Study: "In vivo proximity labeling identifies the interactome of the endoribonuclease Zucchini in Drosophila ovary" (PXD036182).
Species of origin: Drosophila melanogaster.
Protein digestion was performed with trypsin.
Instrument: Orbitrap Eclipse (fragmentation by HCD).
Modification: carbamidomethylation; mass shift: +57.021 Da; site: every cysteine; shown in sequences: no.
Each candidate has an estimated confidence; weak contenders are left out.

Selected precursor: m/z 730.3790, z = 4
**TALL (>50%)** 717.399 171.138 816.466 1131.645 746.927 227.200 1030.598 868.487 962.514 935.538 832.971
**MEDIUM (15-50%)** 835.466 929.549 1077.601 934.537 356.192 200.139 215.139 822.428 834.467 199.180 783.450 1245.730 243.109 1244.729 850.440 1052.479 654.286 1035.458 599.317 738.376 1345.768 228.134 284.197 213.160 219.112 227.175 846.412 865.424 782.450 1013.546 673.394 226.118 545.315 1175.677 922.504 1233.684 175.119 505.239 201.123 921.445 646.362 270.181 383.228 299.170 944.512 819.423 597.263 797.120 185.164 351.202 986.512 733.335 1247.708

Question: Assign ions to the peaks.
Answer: int(LV-CO) = 185.164, int(LV) = 213.160, int(TL) = 215.139, b2+ = 219.112, int(LVA) = 284.197, y5+ = 545.315, b5+ = 597.263, y6+ = 646.362, b6+ = 654.286, y13++ = 673.394, y7+ = 717.399, b7-H2O+ = 733.335, y14++ = 746.927, y15++ = 782.450, y8+ = 816.466, y16++ = 832.971, b8-H2O+ = 846.412, y17++ = 868.487, y9+ = 929.549, y19++ = 962.514, y10+ = 1030.598, b10-NH3+ = 1035.458, b10+ = 1052.479, y11+ = 1131.645, y12+ = 1244.729, y12+ 13C = 1245.730, y13+ = 1345.768

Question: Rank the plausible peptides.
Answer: FAYNTGPLMGMATAFTLTTLVATNARGK, probability 0.99